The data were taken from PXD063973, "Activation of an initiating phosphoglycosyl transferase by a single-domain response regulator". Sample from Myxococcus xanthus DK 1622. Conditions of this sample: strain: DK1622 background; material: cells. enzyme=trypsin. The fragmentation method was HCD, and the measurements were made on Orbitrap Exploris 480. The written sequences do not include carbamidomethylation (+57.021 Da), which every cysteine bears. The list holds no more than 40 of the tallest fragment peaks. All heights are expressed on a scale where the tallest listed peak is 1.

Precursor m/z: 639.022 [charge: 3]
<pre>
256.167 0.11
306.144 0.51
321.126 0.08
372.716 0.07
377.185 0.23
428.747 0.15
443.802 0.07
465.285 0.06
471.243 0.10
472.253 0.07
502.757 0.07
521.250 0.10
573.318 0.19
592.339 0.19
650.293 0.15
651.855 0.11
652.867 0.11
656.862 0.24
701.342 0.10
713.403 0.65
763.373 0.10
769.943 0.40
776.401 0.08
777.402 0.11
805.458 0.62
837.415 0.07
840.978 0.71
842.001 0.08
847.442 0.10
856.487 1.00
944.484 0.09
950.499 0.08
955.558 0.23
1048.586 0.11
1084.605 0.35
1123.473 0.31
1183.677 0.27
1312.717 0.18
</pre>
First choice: AYAAILEVEVPKDVLER [secure]
Modifications: none
Formula: C87H143N21O27
Share of listed intensity explained: 73%
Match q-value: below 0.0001
Source protein: ATPase, AAA family (MXAN_0309, Q1DFI4)
Protein positions: 279-295
Organism: Myxococcus xanthus
Residues whose order the peaks leave open: A1-Y2, P11-R17
Peak identities:
m/z 856.487: y7
m/z 840.978: y15++
m/z 713.403: y12++
m/z 805.458: y14++
m/z 306.144: b3
m/z 769.943: y13++
m/z 1084.605: y9
m/z 1183.677: y10
m/z 656.862: y11++
m/z 377.185: b4
m/z 955.558: y8
m/z 592.339: y10++
m/z 1312.717: y11
m/z 428.747: y7++
m/z 256.167: int(AAI)
m/z 471.243: int(LEVE)
m/z 472.253: b5-H2O